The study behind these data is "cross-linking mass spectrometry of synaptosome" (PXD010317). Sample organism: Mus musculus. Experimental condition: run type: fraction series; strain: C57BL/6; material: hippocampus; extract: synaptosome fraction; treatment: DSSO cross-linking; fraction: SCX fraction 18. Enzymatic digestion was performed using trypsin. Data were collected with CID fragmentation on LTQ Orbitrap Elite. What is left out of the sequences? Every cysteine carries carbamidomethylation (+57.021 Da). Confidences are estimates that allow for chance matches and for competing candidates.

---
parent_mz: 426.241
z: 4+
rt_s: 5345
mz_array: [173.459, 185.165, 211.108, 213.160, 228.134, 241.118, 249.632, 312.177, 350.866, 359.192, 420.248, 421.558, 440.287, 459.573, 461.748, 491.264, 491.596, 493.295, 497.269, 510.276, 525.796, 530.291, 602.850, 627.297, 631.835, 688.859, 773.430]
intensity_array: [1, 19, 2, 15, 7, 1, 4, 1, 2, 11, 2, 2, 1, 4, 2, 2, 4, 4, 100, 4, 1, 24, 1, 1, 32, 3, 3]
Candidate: IVLNPDKPVVEWHR 99%
Mods: none
Formula: C79H124N22O20
Calculated mass: 1700.9362 Da
Intensity explained: 87%
Cleavages seen: 9 of 13
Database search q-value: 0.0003
Source protein: ADP-dependent glucokinase (Adpgk, Q8VDL4)
Position in protein: 444-457
Species: Mus musculus
Precursor neutral mass: 1700.935 Da
Order not shown by the fragments: P5-D6, P8-V10, H13-R14
Assignments: [(185.165, "a2"), (213.160, "b2"), (228.134, "int(LN)"), (241.118, "y3-NH3^2"), (249.632, "y3^2"), (312.177, "y2"), (350.866, "y8^3"), (421.558, "y10^3"), (440.287, "b4"), (459.573, "y11^3"), (461.748, "y7^2"), (497.269, "y12^3"), (525.796, "y8^2"), (530.291, "y13^3"), (602.850, "b11^2"), (627.297, "y4"), (631.835, "y10^2"), (688.859, "y11^2")]